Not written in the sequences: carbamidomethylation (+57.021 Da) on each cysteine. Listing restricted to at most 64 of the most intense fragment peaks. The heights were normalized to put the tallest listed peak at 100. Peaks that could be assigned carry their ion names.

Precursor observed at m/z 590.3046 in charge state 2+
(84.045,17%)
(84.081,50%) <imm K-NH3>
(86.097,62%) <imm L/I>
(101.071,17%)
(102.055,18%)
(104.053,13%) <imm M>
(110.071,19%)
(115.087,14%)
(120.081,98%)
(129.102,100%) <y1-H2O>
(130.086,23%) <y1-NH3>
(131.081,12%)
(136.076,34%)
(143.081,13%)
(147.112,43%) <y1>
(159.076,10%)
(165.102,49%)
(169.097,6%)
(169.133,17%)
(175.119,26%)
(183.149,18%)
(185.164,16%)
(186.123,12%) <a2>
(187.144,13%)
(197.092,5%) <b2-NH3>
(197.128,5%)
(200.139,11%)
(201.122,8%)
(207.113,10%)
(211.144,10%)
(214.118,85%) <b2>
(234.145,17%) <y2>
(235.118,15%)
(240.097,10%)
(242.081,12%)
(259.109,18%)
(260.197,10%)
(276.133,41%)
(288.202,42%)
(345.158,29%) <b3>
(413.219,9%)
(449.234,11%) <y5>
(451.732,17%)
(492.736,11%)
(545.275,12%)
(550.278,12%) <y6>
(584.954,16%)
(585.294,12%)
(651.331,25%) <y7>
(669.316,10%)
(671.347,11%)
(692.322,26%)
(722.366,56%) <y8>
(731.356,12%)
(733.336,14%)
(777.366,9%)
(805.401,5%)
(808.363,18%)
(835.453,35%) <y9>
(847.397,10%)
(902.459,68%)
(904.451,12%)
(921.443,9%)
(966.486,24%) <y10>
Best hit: VNMIATTGASSK (prob. 0.99)
Modified residues: none
Chemical formula: C48H86N14O18S
Calculated monoisotopic mass: 1178.5965 Da
Error: -1.6 ppm
Intensity explained: 41%
Backbone bonds with an ion: 8 of 11
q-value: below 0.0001

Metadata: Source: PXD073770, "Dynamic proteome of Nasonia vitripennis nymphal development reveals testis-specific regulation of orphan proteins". Source species: Nasonia vitripennis. The digest was prepared with trypsin. Mass spectrometer: Q Exactive HF.